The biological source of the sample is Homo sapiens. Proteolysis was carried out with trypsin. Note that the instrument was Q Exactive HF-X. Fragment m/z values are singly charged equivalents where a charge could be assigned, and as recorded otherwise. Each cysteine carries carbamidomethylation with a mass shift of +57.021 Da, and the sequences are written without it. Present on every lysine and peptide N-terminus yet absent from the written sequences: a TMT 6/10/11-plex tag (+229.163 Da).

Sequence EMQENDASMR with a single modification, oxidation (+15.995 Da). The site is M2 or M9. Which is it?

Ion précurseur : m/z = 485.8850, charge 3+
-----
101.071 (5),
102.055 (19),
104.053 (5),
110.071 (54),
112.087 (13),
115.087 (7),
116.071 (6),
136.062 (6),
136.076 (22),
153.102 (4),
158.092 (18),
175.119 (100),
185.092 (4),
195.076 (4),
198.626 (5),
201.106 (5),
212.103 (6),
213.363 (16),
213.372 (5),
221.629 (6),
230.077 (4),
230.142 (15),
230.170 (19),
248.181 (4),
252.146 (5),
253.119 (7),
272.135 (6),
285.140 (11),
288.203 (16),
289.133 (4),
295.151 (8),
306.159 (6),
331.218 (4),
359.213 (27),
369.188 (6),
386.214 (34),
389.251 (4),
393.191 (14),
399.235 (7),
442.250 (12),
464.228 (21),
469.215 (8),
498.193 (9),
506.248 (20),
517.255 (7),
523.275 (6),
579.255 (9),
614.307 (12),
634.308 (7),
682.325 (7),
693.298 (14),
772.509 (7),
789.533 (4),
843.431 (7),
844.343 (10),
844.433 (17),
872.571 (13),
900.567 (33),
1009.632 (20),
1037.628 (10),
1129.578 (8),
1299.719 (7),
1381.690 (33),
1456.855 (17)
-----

The modification must be on M2, not on M9, to fit y3 at 393.191, y4 at 464.228 and b2 at 506.248. So it is M2: EM(+15.99)QENDASMR.

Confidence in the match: 0.99
Annotation:
- y1, 175.119
- y2, 306.159
- y3, 393.191
- y4, 464.228
- y5, 579.255
- y6, 693.298
- b1, 359.213
- b2, 506.248
- b3, 634.308
- y1-17, 158.092
- y2-17, 289.133
- b2-64, 442.250
- a1, 331.218
- Q immonium, 101.071
- E immonium, 102.055
- M immonium, 104.053
- R-17 immonium, 112.087
- tag ion, 230.170